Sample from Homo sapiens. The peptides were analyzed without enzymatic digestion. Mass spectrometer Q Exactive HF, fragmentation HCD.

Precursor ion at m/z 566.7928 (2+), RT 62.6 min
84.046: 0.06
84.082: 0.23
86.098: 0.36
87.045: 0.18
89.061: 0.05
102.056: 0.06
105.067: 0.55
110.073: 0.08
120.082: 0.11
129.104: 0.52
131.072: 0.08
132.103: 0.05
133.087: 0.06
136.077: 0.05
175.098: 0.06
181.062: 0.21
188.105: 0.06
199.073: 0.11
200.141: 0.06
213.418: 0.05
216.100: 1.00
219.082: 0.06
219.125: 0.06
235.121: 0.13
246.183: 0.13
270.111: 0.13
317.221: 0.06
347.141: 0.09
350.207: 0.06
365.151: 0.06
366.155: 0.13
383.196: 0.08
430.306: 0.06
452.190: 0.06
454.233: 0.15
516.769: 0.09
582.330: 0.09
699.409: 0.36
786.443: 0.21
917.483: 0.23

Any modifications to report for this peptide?
No, none.

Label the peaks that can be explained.
246.183: y2 +KV, 317.221: y3 +A, 430.306: y4 +L, 699.409: y7 +PGD, 350.207: y7^2, 786.443: y8 +S, 917.483: y9 +M, 216.100: b2 +SQ, 347.141: b3 +M, 199.073: b2-NH3, 188.105: a2, 200.141: int. AK, 219.082: int. MS, 270.111: int. PGD, 383.196: int. PGDL, 454.233: int. PGDLA, 582.330: int. PGDLAK, 84.046: imm Q-NH3, 84.082: imm K-NH3, 86.098: imm L/I

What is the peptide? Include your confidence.
- SQMSPGDLAKV (confidence 99%)

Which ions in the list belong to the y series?
y2, y3, y4, y7, y8 and y9.

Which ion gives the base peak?
The ion b2 accounts for m/z 216.100: the first 2 residues (SQ), charge 1+.

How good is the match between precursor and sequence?
The m/z should be 566.7870 in theory, so the error is +10.3 ppm.

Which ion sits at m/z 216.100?
m/z 216.100 = b2; the first 2 residues (SQ), charge 1+.